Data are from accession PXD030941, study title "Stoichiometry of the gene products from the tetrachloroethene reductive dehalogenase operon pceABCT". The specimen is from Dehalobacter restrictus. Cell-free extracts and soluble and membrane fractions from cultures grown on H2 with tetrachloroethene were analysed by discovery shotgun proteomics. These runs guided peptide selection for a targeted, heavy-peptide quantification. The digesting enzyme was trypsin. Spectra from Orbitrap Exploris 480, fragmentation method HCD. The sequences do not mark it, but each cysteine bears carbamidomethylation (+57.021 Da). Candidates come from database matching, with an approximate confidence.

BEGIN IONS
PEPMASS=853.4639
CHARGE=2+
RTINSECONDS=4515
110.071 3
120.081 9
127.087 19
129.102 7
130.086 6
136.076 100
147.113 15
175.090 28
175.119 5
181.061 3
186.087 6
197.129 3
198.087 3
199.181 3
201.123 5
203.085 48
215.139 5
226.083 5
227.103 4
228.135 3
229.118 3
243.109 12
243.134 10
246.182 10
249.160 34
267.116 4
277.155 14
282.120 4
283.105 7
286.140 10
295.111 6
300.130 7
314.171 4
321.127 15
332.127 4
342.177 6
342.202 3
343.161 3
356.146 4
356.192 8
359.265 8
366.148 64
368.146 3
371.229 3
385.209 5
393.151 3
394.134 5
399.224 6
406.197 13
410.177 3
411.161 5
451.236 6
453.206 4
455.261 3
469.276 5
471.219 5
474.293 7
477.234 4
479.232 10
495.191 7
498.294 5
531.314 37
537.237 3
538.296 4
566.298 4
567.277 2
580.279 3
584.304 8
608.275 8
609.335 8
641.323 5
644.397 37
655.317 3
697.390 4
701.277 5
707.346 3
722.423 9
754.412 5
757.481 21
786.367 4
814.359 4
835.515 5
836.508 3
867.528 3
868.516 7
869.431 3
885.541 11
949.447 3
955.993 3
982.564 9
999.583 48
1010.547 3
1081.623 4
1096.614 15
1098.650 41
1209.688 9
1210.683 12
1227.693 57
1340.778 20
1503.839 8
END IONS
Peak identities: 147.113 [y1 +K], 246.182 [y2 +V], 359.265 [y3 +I], 474.293 [y4 +D], 531.314 [y5 +G], 644.397 [y6 +L], 757.481 [y7 +I], 885.541 [y8 +Q], 999.583 [y9 +N], 1098.650 [y10 +V], 1227.693 [y11 +E], 1340.778 [y12 +I], 1503.839 [y13 +Y], 203.085 [b2 +AM], 366.148 [b3 +Y], 479.232 [b4 +I], 608.275 [b5 +E], 707.346 [b6 +V], 949.447 [b8 +NQ], 129.102 [y1-H2O], 130.086 [y1-NH3], 867.528 [y8-H2O], 868.516 [y8-NH3], 982.564 [y9-NH3], 1081.623 [y10-NH3], 1209.688 [y11-H2O], 175.090 [a2], 451.236 [a4], 580.279 [a5], 201.123 [internal EV-CO], 215.139 [internal IE-CO], 229.118 [internal EV], 243.109 [internal NQ], 243.134 [internal IE], 249.160 [internal YI-CO], 267.116 [internal MY-CO], 277.155 [internal YI], 286.140 [internal LGD], 295.111 [internal MY], 342.177 [internal VNQ], 342.202 [internal IEV], 343.161 [internal EVN], 356.192 [internal NQI], 385.209 [internal GDIV], 399.224 [internal ILGD], 406.197 [internal YIE], 455.261 [internal VNQI], 469.276 [internal NQIL], 471.219 [internal EVNQ], 537.237 [internal MYIE], 136.076 [Y immonium], 1210.683 [y11-H2O iso1]
Proposed sequence: AMYIEVNQILGDIVK
Probability correct: 99%
Precursor error: +0.7 ppm
Matched intensity: 77%
Cleavages seen: 13 of 14
Organism: Dehalobacter restrictus
Precursor neutral mass: 1704.913 Da
Residues the ladder does not order: A1-M2